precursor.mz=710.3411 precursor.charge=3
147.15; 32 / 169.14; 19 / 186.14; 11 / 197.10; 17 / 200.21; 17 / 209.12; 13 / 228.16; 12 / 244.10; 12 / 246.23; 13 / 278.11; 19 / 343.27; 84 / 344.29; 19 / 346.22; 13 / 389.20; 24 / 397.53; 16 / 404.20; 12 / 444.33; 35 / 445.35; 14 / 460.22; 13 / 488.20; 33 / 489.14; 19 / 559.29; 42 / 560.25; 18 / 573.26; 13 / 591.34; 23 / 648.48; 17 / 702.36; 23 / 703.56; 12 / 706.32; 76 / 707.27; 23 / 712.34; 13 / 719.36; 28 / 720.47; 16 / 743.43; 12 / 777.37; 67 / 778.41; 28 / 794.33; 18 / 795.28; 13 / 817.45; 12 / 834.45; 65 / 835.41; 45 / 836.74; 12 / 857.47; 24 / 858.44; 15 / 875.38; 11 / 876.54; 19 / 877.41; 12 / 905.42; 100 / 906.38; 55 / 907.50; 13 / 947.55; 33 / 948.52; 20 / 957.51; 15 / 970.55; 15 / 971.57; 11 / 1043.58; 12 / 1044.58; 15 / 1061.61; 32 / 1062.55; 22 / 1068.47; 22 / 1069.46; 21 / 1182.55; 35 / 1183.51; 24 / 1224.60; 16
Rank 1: EGAAHAFAQYNLDQFTPVK, carrying a sodium ion in place of a proton (+21.982 Da) at an undetermined site
Match confidence: 0.90
Runners-up: -
Precursor neutral mass: 2128.001 Da
Annotation: 147.15 = y_1, 246.23 = y_2, 343.27 = y_3, 444.33 = y_4, 591.34 = y_5, 719.36 = y_6, 834.45 = y_7, 947.55 = y_8, 1061.61 = y_9, 1224.60 = y_10, 712.34 = y_12^2, 209.12 = b_2, 488.20 = b_5, 559.29 = b_6, 706.32 = b_7, 777.37 = b_8, 389.20 = b_8^2, 905.42 = b_9, 1068.47 = b_10, 1182.55 = b_11, 648.48 = b_12^2, 228.16 = y_2-H2O, 817.45 = y_7-NH3, 1043.58 = y_9-H2O, 1044.58 = y_9-NH3, 460.22 = a_5, 445.35 = y_4 isotope, 560.25 = b_6 isotope, 707.27 = b_7 isotope, 720.47 = y_6 isotope, 778.41 = b_8 isotope, 835.41 = y_7 isotope, 906.38 = b_9 isotope, 948.52 = y_8 isotope, 1062.55 = y_9 isotope, 1183.51 = b_11 isotope

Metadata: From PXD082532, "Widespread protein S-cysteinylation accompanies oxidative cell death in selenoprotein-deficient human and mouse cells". Organisms in this study: Homo sapiens and Mus musculus. Sample details: extract: in-gel tryptic digest. Proteolytic enzyme: trypsin. Fragmentation: HCD; instrument: Orbitrap Fusion Lumos. Fragments were measured at unit resolution, so match them within 0.5 m/z.